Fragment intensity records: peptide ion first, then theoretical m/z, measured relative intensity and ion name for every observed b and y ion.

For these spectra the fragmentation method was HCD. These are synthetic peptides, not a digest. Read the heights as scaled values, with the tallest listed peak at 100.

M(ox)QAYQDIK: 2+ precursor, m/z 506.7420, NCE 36
(260.197, 100.0) (y2)
(147.113, 77.9) (y1)
(737.383, 50.0) (y6)
(666.346, 49.2) (y5)
(276.101, 39.3) (b2)
(347.138, 30.6) (b3)
(375.224, 30.1) (y3)
(503.282, 19.8) (y4)
(510.202, 6.7) (b4)
(865.441, 4.9) (y7)
(753.287, 1.9) (b6)

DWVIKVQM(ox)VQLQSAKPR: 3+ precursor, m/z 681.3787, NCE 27
(302.114, 100.0) (b2)
(821.477, 69.8) (y14^2+)
(764.935, 65.9) (y13^2+)
(686.394, 65.0) (y6)
(401.182, 54.9) (b3)
(871.011, 51.6) (y15^2+)
(799.478, 43.9) (y7)
(558.336, 33.8) (y5)
(272.172, 26.4) (y2)
(927.537, 22.7) (y8)
(175.119, 22.3) (y1)
(700.888, 21.4) (y12^2+)
(651.353, 16.7) (y11^2+)
(471.304, 13.8) (y4)
(558.299, 12.0) (b9^2+)
(1016.523, 11.4) (b8)
(678.871, 10.5) (b11^2+)
(514.266, 10.5) (b4)
(1115.592, 9.4) (b9)
(642.361, 8.8) (b5)
(508.765, 8.5) (b8^2+)
(464.272, 8.1) (y8^2+)
(587.324, 7.4) (y10^2+)
(1243.650, 7.2) (b10)
(1026.605, 6.8) (y9)

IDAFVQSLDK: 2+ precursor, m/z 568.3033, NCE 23
(229.118, 100.0) (b2)
(907.488, 87.5) (y8)
(689.383, 68.5) (y6)
(1022.515, 48.8) (y9)
(300.155, 46.0) (b3)
(836.451, 43.9) (y7)
(590.314, 41.0) (y5)
(462.256, 18.2) (y4)
(447.224, 14.2) (b4)
(454.248, 11.1) (y8^2+)
(262.140, 9.5) (y2)
(546.292, 9.1) (b5)
(147.113, 4.7) (y1)
(674.351, 3.4) (b6)
(375.224, 2.9) (y3)
(418.729, 2.5) (y7^2+)
(761.383, 1.8) (b7)
(511.761, 1.6) (y9^2+)
(989.494, 1.5) (b9)
(874.467, 1.0) (b8)
(345.195, 0.9) (y6^2+)

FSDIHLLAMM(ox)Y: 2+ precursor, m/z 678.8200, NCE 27
(897.483, 100.0) (b8)
(1028.523, 84.1) (b9)
(329.117, 77.3) (y2)
(826.446, 46.1) (b7)
(713.362, 40.0) (b6)
(182.081, 23.5) (y1)
(460.157, 23.2) (y3)
(1175.559, 20.2) (b10)
(600.278, 19.5) (b5)
(350.135, 15.1) (b3)
(588.283, 15.0) (b10^2+)
(514.765, 14.2) (b9^2+)
(531.194, 10.5) (y4)
(449.245, 8.4) (b8^2+)
(1122.532, 8.0) (y9)
(235.108, 6.7) (b2)
(894.421, 5.8) (y7)
(1209.564, 5.7) (y10)
(644.278, 3.5) (y5)
(1007.505, 2.4) (y8)
(757.362, 1.9) (y6)

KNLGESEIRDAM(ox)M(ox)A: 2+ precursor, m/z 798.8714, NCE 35
(243.145, 100.0) (b2)
(356.229, 67.2) (b3)
(758.368, 61.6) (b7)
(237.090, 47.6) (y2)
(1241.514, 38.7) (y11)
(542.293, 29.2) (b5)
(680.830, 26.2) (b12^2+)
(1055.450, 24.4) (y9)
(1142.580, 22.8) (b10)
(839.375, 21.0) (y7)
(607.312, 18.1) (b11^2+)
(384.126, 15.7) (y3)
(1354.598, 14.7) (y12)
(413.251, 14.5) (b4)
(514.280, 14.1) (b9^2+)
(629.325, 13.6) (b6)
(1184.492, 12.8) (y10)
(571.794, 9.3) (b10^2+)
(871.452, 9.3) (b8)
(968.418, 8.5) (y8)
(1213.617, 8.1) (b11)
(1027.553, 7.6) (b9)

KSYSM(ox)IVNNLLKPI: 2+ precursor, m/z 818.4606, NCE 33
(229.155, 100.0) (y2)
(357.250, 20.4) (y3)
(1053.503, 17.5) (b9)
(1166.587, 17.0) (b10)
(1279.672, 16.8) (b11)
(527.255, 11.5) (b9^2+)
(825.417, 9.8) (b7)
(726.349, 8.3) (b6)
(583.797, 7.5) (b10^2+)
(939.460, 6.5) (b8)
(613.265, 3.4) (b5)
(1407.766, 3.4) (b12)
(752.913, 2.9) (b13^2+)
(413.212, 2.2) (b7^2+)
(379.198, 2.0) (b3)
(466.230, 1.8) (b4)
(216.134, 1.5) (b2)
(470.334, 1.4) (y4)
(470.234, 1.1) (b8^2+)

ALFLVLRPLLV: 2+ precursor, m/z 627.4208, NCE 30
(809.561, 100.0) (y7)
(710.492, 65.8) (y6)
(332.197, 61.9) (b3)
(922.645, 48.5) (y8)
(185.128, 40.8) (b2)
(813.535, 36.6) (b7)
(1069.713, 36.5) (y9)
(597.408, 35.4) (y5)
(1023.671, 30.0) (b9)
(441.307, 24.5) (y4)
(445.281, 17.6) (b4)
(231.170, 15.7) (y2)
(544.349, 10.4) (b5)
(118.086, 5.7) (y1)

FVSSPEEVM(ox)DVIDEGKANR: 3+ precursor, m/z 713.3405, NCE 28
(946.439, 100.0) (y17^2+)
(859.407, 86.4) (y15^2+)
(247.144, 38.7) (b2)
(902.923, 19.5) (y16^2+)
(789.385, 11.9) (y7)
(674.358, 9.7) (y6)
(681.838, 8.2) (y12^2+)
(545.315, 7.6) (y5)
(1263.600, 7.5) (y11)
(334.176, 7.4) (b3)
(746.359, 7.2) (y13^2+)
(1116.564, 6.6) (y10)
(175.119, 6.0) (y1)
(360.199, 5.4) (y3)
(632.304, 5.0) (y11^2+)
(1001.537, 4.7) (y9)
(995.973, 3.6) (y18^2+)
(810.880, 3.3) (y14^2+)
(1362.668, 3.3) (y12)
(289.162, 3.2) (y2)
(421.208, 1.9) (b4)
(501.272, 1.6) (y9^2+)
(273.161, 0.8) (y5^2+)

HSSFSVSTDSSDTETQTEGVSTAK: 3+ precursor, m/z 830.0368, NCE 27
(406.230, 100.0) (y4)
(792.410, 99.3) (y8)
(645.299, 89.4) (b6)
(562.320, 65.8) (y6)
(1021.516, 61.9) (y10)
(920.468, 41.1) (y9)
(948.406, 41.0) (b9)
(691.362, 38.1) (y7)
(319.198, 31.5) (y3)
(225.098, 28.3) (b2)
(1237.497, 27.1) (b12)
(833.379, 27.0) (b8)
(1150.559, 23.9) (y11)
(1251.606, 22.9) (y12)
(147.113, 20.3) (y1)
(546.231, 20.0) (b5)
(1467.587, 19.6) (b14)
(669.776, 19.2) (b13^2+)
(1035.438, 18.2) (b10)
(732.331, 17.7) (b7)
(784.821, 17.7) (b15^2+)
(1122.470, 16.7) (b11)
(218.150, 15.1) (y2)

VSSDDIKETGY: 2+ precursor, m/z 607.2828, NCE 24
(1027.458, 100.0) (y9)
(187.108, 87.5) (b2)
(1114.490, 59.4) (y10)
(597.288, 48.6) (y5)
(239.103, 37.9) (y2)
(182.081, 34.0) (y1)
(557.749, 25.1) (y10^2+)
(710.372, 23.8) (y6)
(940.426, 23.1) (y8)
(825.399, 22.8) (y7)
(514.233, 22.3) (y9^2+)
(975.463, 19.9) (b9)
(1032.484, 15.9) (b10)
(504.194, 14.1) (b5)
(617.278, 13.5) (b6)
(389.167, 10.8) (b4)
(340.150, 10.2) (y3)
(874.415, 7.7) (b8)
(516.746, 4.8) (b10^2+)
(469.193, 3.8) (y4)
(488.235, 2.4) (b9^2+)
(274.140, 2.2) (b3)
(745.373, 1.9) (b7)
(470.717, 0.9) (y8^2+)

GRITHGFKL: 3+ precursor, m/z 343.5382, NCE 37
(214.130, 100.0) (b2)
(283.164, 72.8) (b5^2+)
(428.262, 64.7) (b4)
(311.675, 53.5) (b6^2+)
(132.102, 43.2) (y1)
(622.342, 32.3) (b6)
(260.197, 29.5) (y2)
(327.214, 16.5) (b3)
(565.320, 10.5) (b5)
(464.287, 5.1) (y4)
(769.410, 3.4) (b7)

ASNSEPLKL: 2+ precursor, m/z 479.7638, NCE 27
(470.334, 100.0) (y4)
(800.451, 77.4) (y7)
(686.408, 51.3) (y6)
(260.197, 49.0) (y2)
(159.076, 41.1) (b2)
(887.483, 27.6) (y8)
(599.376, 19.9) (y5)
(132.102, 16.5) (y1)
(699.331, 12.4) (b7)
(489.194, 11.2) (b5)
(400.729, 10.6) (y7^2+)
(360.151, 9.2) (b4)
(444.245, 8.5) (y8^2+)
(273.119, 6.5) (b3)
(373.281, 5.7) (y3)
(827.426, 3.9) (b8)
(414.217, 2.8) (b8^2+)
(586.247, 2.7) (b6)
(343.708, 0.7) (y6^2+)